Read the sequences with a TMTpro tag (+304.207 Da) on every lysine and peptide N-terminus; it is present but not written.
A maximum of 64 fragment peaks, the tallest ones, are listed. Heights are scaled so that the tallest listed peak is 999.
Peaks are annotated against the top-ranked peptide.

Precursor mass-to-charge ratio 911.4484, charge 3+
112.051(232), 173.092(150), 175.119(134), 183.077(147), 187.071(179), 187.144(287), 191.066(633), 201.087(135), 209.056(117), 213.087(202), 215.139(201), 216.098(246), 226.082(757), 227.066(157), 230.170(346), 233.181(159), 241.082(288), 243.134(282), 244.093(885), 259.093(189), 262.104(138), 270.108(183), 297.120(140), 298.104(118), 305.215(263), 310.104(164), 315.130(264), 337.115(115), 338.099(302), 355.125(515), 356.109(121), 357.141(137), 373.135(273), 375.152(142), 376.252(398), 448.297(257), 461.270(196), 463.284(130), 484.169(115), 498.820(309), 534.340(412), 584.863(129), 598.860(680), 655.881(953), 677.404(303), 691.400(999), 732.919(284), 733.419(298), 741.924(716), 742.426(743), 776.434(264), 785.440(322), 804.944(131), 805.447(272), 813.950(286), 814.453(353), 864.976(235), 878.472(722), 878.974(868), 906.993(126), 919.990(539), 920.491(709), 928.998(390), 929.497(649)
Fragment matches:
mz,ion
191.066,y2
262.104,y3
376.252,b1
463.284,b2
448.297,b3^2+
498.820,b4^2+
534.340,b5^2+
598.860,b6^2+
655.881,b7^2+
691.400,b8^2+
741.924,b9^2+
785.440,b10^2+
813.950,b11^2+
878.472,b12^2+
928.998,b13^2+
244.093,y3-H2O
373.135,y4-H2O
732.919,b9-H2O^2+
776.434,b10-H2O^2+
804.944,b11-H2O^2+
919.990,b13-H2O^2+
920.491,b13-NH3^2+
173.092,internal TA
183.077,internal AE-H2O
187.071,internal GE
187.144,internal TL-CO
201.087,internal AE
215.139,internal TL
241.082,internal EE-H2O
243.134,internal LE
259.093,internal EE
297.120,internal AEN-H2O
315.130,internal AEN
375.152,internal TSGE
305.215,cleaved tag
733.419,b9-H2O^2+ iso1
742.426,b9^2+ iso1
814.453,b11^2+ iso1
878.974,b12^2+ iso1
929.497,b13^2+ iso1
Possible identities:
#1 ASKTAENATSGETLEENEAGD - 0.99
Modifications: only the fixed ones
Theoretical neutral mass: 2731.3281 Da
Mass error: -1.7 ppm
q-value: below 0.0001
Protein's organism: Homo sapiens

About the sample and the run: Source species: Homo sapiens. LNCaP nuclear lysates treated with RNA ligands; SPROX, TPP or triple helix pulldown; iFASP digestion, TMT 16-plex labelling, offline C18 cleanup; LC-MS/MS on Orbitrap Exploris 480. enzyme=trypsin. Tandem mass spectra were obtained on Orbitrap Exploris 480 by means of HCD fragmentation.